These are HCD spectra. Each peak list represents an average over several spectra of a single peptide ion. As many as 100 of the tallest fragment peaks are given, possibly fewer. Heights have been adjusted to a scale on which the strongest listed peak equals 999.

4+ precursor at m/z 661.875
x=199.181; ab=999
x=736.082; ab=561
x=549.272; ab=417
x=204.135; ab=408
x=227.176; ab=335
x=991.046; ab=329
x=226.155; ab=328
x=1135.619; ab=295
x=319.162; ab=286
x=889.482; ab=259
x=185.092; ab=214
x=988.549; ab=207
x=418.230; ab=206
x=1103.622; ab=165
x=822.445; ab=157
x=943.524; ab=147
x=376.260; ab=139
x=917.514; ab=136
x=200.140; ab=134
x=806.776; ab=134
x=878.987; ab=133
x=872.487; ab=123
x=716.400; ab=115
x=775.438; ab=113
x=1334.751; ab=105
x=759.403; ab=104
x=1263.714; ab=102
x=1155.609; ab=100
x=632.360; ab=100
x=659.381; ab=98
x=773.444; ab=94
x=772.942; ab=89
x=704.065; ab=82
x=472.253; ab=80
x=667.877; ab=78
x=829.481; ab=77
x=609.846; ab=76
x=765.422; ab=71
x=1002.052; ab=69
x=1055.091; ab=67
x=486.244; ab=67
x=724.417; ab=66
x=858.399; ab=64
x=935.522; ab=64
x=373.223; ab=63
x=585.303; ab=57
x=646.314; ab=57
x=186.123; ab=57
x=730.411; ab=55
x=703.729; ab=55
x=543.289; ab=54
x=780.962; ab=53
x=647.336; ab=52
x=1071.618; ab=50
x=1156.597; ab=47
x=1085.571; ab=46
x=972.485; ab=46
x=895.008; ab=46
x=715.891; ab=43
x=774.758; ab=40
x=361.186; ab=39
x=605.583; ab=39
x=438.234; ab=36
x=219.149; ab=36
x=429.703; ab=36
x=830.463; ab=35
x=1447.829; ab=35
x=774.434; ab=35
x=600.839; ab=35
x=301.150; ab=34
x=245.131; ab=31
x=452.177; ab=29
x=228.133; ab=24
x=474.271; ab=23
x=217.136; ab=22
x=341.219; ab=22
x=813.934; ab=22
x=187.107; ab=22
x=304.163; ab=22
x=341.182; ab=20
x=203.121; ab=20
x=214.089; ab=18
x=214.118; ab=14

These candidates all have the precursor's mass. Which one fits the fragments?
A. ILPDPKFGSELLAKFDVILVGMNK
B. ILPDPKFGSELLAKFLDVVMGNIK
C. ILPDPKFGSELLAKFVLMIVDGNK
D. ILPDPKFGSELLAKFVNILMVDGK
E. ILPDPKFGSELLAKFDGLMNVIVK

D - ILPDPKFGSELLAKFVNILMVDGK. Compare the matched b and y ions: 18 for A, 19 for B, 19 for C, 24 for D and 18 for E.

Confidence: 0.99
Peak assignments:
y2-H2O 186.123
y2-NH3 187.107
a2 199.181
int AK 200.140
y2 204.135
int VN 214.118
int LM-CO 217.136
int PK 226.155
b2 227.176
int NI 228.133
int LM 245.131
y3-H2O 301.150
y3 319.162
int DPK 341.182
int NIL 341.219
int FVN 361.186
int PKF 373.223
y4 418.230
int PDPK 438.234
int NILM 472.253
int FVNI 474.271
y5 549.272
int PDPKF 585.303
y11++ 632.360
int PKFGSE 646.314
y12++ 667.877
y19+++ 703.729
y19+++ M+1 704.065
y13++ 724.417
y20+++ 736.082
y7 775.438
y14++ 780.962
y22+++ 806.776
y8 889.482
y17++ 917.514
b17++ 935.522
y9 988.549
y18++ 991.046
y19++ 1055.091
y20++ 1103.622
y10 1135.619
y11 1263.714
y12 1334.751
y13 1447.829